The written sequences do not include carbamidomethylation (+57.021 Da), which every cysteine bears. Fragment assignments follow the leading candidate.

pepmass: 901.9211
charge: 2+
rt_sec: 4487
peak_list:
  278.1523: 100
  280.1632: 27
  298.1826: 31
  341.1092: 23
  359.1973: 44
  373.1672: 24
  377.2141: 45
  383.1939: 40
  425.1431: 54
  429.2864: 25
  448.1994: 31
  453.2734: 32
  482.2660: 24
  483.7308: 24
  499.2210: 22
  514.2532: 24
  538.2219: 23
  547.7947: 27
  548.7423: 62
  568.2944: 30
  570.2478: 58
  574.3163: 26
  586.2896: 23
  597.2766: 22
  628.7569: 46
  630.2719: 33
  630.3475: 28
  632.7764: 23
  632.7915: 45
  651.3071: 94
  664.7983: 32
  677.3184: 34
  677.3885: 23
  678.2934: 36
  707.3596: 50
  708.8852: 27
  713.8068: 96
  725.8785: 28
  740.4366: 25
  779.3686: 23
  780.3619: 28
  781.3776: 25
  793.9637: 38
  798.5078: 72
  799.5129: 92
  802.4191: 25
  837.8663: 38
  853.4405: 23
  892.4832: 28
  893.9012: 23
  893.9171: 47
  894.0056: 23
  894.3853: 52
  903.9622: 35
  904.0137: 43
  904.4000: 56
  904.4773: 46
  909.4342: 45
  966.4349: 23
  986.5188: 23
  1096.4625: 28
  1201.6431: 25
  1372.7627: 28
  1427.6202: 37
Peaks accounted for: 278.1523 -> y2, 713.8068 -> b13++, 651.3071 -> b6, 548.7423 -> b10++, 425.1431 -> b4, 894.3853 -> b8, 707.3596 -> y6, 628.7569 -> b11++, 909.4342 -> y8, 678.2934 -> b12++, 1096.4625 -> b10, 538.2219 -> b5, 779.3686 -> b7
Peptide call: HGDDLLQDAMCVAVMK
Confidence: very strong, 99%
Mods: only the fixed ones | Molecular formula: C74H123N21O25S3 | Monoisotopic mass: 1801.8161 Da | Precursor mass error: +6.4 ppm | Matched intensity: 30% | Cleavages seen: 10 of 15 | Protein match: PI3K/PI4K catalytic domain-containing protein (EDS130_LOCUS11864, A0A813Z1Y7)

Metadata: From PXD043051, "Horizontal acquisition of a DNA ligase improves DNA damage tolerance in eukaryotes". The sample is from Adineta vaga. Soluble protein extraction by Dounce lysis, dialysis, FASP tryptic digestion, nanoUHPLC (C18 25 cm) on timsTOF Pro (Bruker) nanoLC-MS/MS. Conditions of this sample: material: whole animal soluble protein extract. Digestion protease: trypsin. Analysis was carried out on timsTOF Pro.